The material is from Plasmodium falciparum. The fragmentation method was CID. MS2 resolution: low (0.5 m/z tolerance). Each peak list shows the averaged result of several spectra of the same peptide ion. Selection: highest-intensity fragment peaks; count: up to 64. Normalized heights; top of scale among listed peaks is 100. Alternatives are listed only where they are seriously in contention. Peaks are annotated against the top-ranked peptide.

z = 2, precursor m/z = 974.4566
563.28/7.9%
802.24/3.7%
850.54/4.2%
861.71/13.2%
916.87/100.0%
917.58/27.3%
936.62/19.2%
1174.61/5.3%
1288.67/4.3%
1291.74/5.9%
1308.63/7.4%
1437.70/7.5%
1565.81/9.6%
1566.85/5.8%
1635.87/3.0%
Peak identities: y5 = 563.28, y11 = 1308.63, y12 = 1437.70, y13 = 1565.81, y11-NH3 = 1291.74, y14-NH3 = 1635.87, b10-H3PO4 = 1174.61, b14-H3PO4(2+) = 802.24, y13 M+1 = 1566.85
Sequence: S(ph)KSKEQFEDIINSNTK
Confidence: about even, 60%
Close rivals: SKS(ph)KEQFEDIINSNTK [less likely, 25%]